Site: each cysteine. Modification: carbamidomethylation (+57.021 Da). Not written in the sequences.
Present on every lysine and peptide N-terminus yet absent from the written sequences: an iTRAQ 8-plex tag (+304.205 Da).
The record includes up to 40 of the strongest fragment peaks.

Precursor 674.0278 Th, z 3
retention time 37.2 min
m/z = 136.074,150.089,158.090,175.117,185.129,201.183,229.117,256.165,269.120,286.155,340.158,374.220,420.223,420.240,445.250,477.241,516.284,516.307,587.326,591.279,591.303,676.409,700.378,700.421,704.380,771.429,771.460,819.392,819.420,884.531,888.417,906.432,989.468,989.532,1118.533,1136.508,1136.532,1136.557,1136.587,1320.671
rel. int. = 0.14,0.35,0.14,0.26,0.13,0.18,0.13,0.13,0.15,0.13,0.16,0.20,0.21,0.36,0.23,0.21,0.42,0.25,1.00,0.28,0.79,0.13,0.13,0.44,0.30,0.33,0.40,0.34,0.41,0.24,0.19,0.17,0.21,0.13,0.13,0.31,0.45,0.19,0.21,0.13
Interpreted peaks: {"y1": 175.117, "y3": 374.220, "y4": 445.250, "y5": 516.284, "y6": 587.326, "y7": 700.421, "y8": 771.460, "y9": 884.531, "b1": 420.240, "b3": 591.303, "b4": 704.380, "b5": 819.420, "b6": 906.432, "b8": 1136.532, "b10": 1320.671, "y1-NH3": 158.090, "y2-NH3": 286.155, "b7-H2O": 989.468, "b8-H2O": 1118.533, "int(LA)": 185.129, "int(LD)": 229.117, "int(AIA)": 256.165}
Top hit: DGNLDSTELAIAAAAQR, 99%
Calculated monoisotopic mass: 2019.0540 Da
Explained intensity: 64%
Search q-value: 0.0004
From protein: Valine--tRNA ligase, mitochondrial (VARS2, A0ABI7YC56)
Position in protein: 688-704
Protein's organism: Felis catus
Measured neutral mass: 2019.062 Da

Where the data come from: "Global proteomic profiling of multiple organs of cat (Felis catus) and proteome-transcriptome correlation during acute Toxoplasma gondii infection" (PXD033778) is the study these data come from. The sample is from Felis catus. Recorded for this sample: time: 7 days post-infection. Digested with trypsin. The spectra were recorded on TripleTOF 5600.